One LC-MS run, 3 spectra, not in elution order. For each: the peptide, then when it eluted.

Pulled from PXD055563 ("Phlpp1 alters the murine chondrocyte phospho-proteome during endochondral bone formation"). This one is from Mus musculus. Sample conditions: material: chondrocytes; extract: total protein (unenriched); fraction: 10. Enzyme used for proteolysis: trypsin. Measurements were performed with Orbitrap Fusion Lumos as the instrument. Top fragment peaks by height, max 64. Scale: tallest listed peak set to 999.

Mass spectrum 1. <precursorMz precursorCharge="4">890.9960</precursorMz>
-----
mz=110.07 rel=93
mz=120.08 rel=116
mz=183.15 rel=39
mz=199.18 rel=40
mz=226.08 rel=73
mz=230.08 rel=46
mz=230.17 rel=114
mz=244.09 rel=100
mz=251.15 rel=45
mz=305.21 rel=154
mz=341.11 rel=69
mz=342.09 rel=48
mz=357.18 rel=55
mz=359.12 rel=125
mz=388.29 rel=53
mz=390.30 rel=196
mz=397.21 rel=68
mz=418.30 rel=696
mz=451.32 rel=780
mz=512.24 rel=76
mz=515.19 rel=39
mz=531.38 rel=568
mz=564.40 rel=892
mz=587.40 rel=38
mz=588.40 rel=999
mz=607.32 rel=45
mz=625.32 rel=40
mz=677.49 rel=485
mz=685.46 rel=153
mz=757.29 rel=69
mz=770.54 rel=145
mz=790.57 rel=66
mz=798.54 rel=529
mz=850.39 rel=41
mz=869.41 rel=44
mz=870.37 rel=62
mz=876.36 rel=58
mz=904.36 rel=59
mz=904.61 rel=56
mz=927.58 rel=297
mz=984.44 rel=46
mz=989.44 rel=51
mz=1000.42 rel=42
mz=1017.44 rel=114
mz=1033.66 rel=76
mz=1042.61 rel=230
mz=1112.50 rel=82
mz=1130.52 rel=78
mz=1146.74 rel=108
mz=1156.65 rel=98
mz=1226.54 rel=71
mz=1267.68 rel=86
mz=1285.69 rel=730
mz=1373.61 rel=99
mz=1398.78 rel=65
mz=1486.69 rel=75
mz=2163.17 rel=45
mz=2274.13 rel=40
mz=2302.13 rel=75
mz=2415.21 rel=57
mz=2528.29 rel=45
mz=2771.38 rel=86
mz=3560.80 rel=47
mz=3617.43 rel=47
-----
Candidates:
* (+304.21)-IIGPLEDNELFNQDDFHLLENIILK(+304.21) (99%)
Annotated peaks:
-----
mz=110.07 rel=93 ion=immonium H
mz=120.08 rel=116 ion=immonium F
mz=183.15 rel=39 ion=unknown
mz=199.18 rel=40 ion=unknown
mz=226.08 rel=73 ion=internal-NE-H2O
mz=230.08 rel=46 ion=internal-DN
mz=230.17 rel=114 ion=unknown
mz=244.09 rel=100 ion=internal-NE
mz=251.15 rel=45 ion=internal-HL
mz=305.21 rel=154 ion=whole tag
mz=341.11 rel=69 ion=internal-EDN-H2O
mz=342.09 rel=48 ion=unknown
mz=357.18 rel=55 ion=internal-NEL
mz=359.12 rel=125 ion=internal-EDN
mz=388.29 rel=53 ion=unknown
mz=390.30 rel=196 ion=a1
mz=397.21 rel=68 ion=unknown
mz=418.30 rel=696 ion=b1
mz=451.32 rel=780 ion=y1
mz=512.24 rel=76 ion=unknown
mz=515.19 rel=39 ion=internal-DDFH
mz=531.38 rel=568 ion=b2
mz=564.40 rel=892 ion=y2
mz=587.40 rel=38 ion=unknown
mz=588.40 rel=999 ion=b3
mz=607.32 rel=45 ion=unknown
mz=625.32 rel=40 ion=unknown
mz=677.49 rel=485 ion=y3
mz=685.46 rel=153 ion=b4
mz=757.29 rel=69 ion=unknown
mz=770.54 rel=145 ion=a5
mz=790.57 rel=66 ion=y4
mz=798.54 rel=529 ion=b5
mz=850.39 rel=41 ion=unknown
mz=869.41 rel=44 ion=unknown
mz=870.37 rel=62 ion=unknown
mz=876.36 rel=58 ion=unknown
mz=904.36 rel=59 ion=unknown
mz=904.61 rel=56 ion=y5
mz=927.58 rel=297 ion=b6
mz=984.44 rel=46 ion=unknown
mz=989.44 rel=51 ion=unknown
mz=1000.42 rel=42 ion=unknown
mz=1017.44 rel=114 ion=unknown
mz=1033.66 rel=76 ion=y6
mz=1042.61 rel=230 ion=b7
mz=1112.50 rel=82 ion=unknown
mz=1130.52 rel=78 ion=unknown
mz=1146.74 rel=108 ion=y7
mz=1156.65 rel=98 ion=b8
mz=1226.54 rel=71 ion=unknown
mz=1267.68 rel=86 ion=b9-H2O
mz=1285.69 rel=730 ion=b9
mz=1373.61 rel=99 ion=unknown
mz=1398.78 rel=65 ion=b10
mz=1486.69 rel=75 ion=unknown
mz=2163.17 rel=45 ion=y15
mz=2274.13 rel=40 ion=a17
mz=2302.13 rel=75 ion=b17
mz=2415.21 rel=57 ion=b18
mz=2528.29 rel=45 ion=b19
mz=2771.38 rel=86 ion=b21
mz=3560.80 rel=47 ion=unknown
mz=3617.43 rel=47 ion=unknown
-----
tR = 132.4 min

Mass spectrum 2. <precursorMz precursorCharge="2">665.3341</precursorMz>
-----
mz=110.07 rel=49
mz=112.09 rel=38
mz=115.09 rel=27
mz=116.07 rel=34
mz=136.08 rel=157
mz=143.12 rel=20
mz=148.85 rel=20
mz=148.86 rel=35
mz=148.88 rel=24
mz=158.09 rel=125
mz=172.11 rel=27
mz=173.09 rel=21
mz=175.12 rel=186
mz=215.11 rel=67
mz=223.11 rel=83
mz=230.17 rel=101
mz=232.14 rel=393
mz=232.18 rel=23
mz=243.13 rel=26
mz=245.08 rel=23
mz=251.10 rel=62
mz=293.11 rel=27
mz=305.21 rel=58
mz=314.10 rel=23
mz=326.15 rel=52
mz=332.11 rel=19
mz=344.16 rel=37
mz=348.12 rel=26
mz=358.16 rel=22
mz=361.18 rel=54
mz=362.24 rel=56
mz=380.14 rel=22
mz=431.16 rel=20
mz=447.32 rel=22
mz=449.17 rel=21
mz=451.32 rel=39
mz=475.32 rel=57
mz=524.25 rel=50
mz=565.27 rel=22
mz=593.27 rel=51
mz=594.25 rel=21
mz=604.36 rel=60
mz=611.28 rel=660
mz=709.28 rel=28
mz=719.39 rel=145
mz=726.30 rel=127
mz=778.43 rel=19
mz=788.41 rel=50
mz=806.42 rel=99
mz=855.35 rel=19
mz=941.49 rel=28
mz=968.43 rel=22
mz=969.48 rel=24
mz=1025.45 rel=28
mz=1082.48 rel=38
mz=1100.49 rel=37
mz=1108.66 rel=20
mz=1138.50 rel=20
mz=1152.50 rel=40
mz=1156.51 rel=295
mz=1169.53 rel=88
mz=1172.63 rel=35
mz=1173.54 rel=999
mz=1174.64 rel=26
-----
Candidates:
* (+304.21)-GLEDSYEGR (99%)
Annotated peaks:
-----
mz=110.07 rel=49 ion=unknown
mz=112.09 rel=38 ion=immonium R-NH3
mz=115.09 rel=27 ion=unknown
mz=116.07 rel=34 ion=unknown
mz=136.08 rel=157 ion=immonium Y
mz=143.12 rel=20 ion=unknown
mz=148.85 rel=20 ion=unknown
mz=148.86 rel=35 ion=unknown
mz=148.88 rel=24 ion=unknown
mz=158.09 rel=125 ion=y1-NH3
mz=172.11 rel=27 ion=unknown
mz=173.09 rel=21 ion=unknown
mz=175.12 rel=186 ion=y1
mz=215.11 rel=67 ion=y2-NH3
mz=223.11 rel=83 ion=internal-SY-CO
mz=230.17 rel=101 ion=unknown
mz=232.14 rel=393 ion=y2
mz=232.18 rel=23 ion=unknown
mz=243.13 rel=26 ion=internal-LE
mz=245.08 rel=23 ion=internal-ED
mz=251.10 rel=62 ion=internal-SY
mz=293.11 rel=27 ion=internal-YE
mz=305.21 rel=58 ion=whole tag
mz=314.10 rel=23 ion=internal-EDS-H2O
mz=326.15 rel=52 ion=unknown
mz=332.11 rel=19 ion=internal-EDS
mz=344.16 rel=37 ion=y3-NH3
mz=348.12 rel=26 ion=unknown
mz=358.16 rel=22 ion=internal-LED
mz=361.18 rel=54 ion=y3
mz=362.24 rel=56 ion=b1
mz=380.14 rel=22 ion=internal-SYE
mz=431.16 rel=20 ion=unknown
mz=447.32 rel=22 ion=a2
mz=449.17 rel=21 ion=unknown
mz=451.32 rel=39 ion=unknown
mz=475.32 rel=57 ion=b2
mz=524.25 rel=50 ion=y4
mz=565.27 rel=22 ion=unknown
mz=593.27 rel=51 ion=y5-H2O
mz=594.25 rel=21 ion=y5-NH3
mz=604.36 rel=60 ion=b3
mz=611.28 rel=660 ion=y5
mz=709.28 rel=28 ion=y6-NH3
mz=719.39 rel=145 ion=b4
mz=726.30 rel=127 ion=y6
mz=778.43 rel=19 ion=a5
mz=788.41 rel=50 ion=b5-H2O
mz=806.42 rel=99 ion=b5
mz=855.35 rel=19 ion=y7
mz=941.49 rel=28 ion=a6
mz=968.43 rel=22 ion=y8
mz=969.48 rel=24 ion=b6
mz=1025.45 rel=28 ion=unknown
mz=1082.48 rel=38 ion=unknown
mz=1100.49 rel=37 ion=unknown
mz=1108.66 rel=20 ion=unknown
mz=1138.50 rel=20 ion=unknown
mz=1152.50 rel=40 ion=unknown
mz=1156.51 rel=295 ion=unknown
mz=1169.53 rel=88 ion=unknown
mz=1172.63 rel=35 ion=unknown
mz=1173.54 rel=999 ion=unknown
mz=1174.64 rel=26 ion=unknown
-----
tR = 46.8 min

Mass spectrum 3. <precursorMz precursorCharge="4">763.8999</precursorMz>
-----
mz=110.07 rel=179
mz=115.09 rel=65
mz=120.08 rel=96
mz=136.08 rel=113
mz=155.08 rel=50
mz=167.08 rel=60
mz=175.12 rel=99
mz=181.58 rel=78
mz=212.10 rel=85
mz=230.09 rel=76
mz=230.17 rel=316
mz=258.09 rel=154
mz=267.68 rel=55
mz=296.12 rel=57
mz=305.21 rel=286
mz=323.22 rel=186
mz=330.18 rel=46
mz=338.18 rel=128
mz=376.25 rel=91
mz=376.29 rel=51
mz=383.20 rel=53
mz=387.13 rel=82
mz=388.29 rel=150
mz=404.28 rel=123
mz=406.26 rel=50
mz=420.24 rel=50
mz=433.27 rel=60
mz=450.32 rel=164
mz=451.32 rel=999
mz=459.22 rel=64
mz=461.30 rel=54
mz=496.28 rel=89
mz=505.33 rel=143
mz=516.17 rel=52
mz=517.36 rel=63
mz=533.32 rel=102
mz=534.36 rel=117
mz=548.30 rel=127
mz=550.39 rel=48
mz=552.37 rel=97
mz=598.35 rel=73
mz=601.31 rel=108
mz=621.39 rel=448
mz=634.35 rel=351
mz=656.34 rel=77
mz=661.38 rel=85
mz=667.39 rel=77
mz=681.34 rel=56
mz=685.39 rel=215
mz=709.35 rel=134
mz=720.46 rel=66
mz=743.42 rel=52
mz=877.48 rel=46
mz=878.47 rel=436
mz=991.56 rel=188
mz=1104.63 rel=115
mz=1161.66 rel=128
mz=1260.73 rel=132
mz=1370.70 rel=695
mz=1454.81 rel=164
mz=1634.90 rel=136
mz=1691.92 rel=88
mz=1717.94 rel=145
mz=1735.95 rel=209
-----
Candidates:
* (+304.21)-AGSNMLLIGVHGPTTPC(+57.02)EEVSM(+15.99)K(+304.21) (99%)
Annotated peaks:
-----
mz=110.07 rel=179 ion=immonium H
mz=115.09 rel=65 ion=unknown
mz=120.08 rel=96 ion=unknown
mz=136.08 rel=113 ion=unknown
mz=155.08 rel=50 ion=unknown
mz=167.08 rel=60 ion=unknown
mz=175.12 rel=99 ion=unknown
mz=181.58 rel=78 ion=unknown
mz=212.10 rel=85 ion=unknown
mz=230.09 rel=76 ion=unknown
mz=230.17 rel=316 ion=unknown
mz=258.09 rel=154 ion=unknown
mz=267.68 rel=55 ion=unknown
mz=296.12 rel=57 ion=unknown
mz=305.21 rel=286 ion=whole tag
mz=323.22 rel=186 ion=unknown
mz=330.18 rel=46 ion=unknown
mz=338.18 rel=128 ion=unknown
mz=376.25 rel=91 ion=b1
mz=376.29 rel=51 ion=unknown
mz=383.20 rel=53 ion=unknown
mz=387.13 rel=82 ion=internal-PC(+57.02)E
mz=388.29 rel=150 ion=unknown
mz=404.28 rel=123 ion=unknown
mz=406.26 rel=50 ion=unknown
mz=420.24 rel=50 ion=unknown
mz=433.27 rel=60 ion=b2
mz=450.32 rel=164 ion=unknown
mz=451.32 rel=999 ion=y1
mz=459.22 rel=64 ion=unknown
mz=461.30 rel=54 ion=unknown
mz=496.28 rel=89 ion=unknown
mz=505.33 rel=143 ion=unknown
mz=516.17 rel=52 ion=internal-PC(+57.02)EE
mz=517.36 rel=63 ion=unknown
mz=533.32 rel=102 ion=unknown
mz=534.36 rel=117 ion=y2-CH4SO
mz=548.30 rel=127 ion=unknown
mz=550.39 rel=48 ion=unknown
mz=552.37 rel=97 ion=unknown
mz=598.35 rel=73 ion=y2
mz=601.31 rel=108 ion=unknown
mz=621.39 rel=448 ion=y3-CH4SO
mz=634.35 rel=351 ion=b4
mz=656.34 rel=77 ion=unknown
mz=661.38 rel=85 ion=unknown
mz=667.39 rel=77 ion=unknown
mz=681.34 rel=56 ion=unknown
mz=685.39 rel=215 ion=y3
mz=709.35 rel=134 ion=unknown
mz=720.46 rel=66 ion=y4-CH4SO
mz=743.42 rel=52 ion=unknown
mz=877.48 rel=46 ion=b15++
mz=878.47 rel=436 ion=b6
mz=991.56 rel=188 ion=b7
mz=1104.63 rel=115 ion=b8
mz=1161.66 rel=128 ion=b9
mz=1260.73 rel=132 ion=b10
mz=1370.70 rel=695 ion=unknown
mz=1454.81 rel=164 ion=b12
mz=1634.90 rel=136 ion=b14-H2O
mz=1691.92 rel=88 ion=unknown
mz=1717.94 rel=145 ion=unknown
mz=1735.95 rel=209 ion=b15-H2O
-----
tR = 88.8 min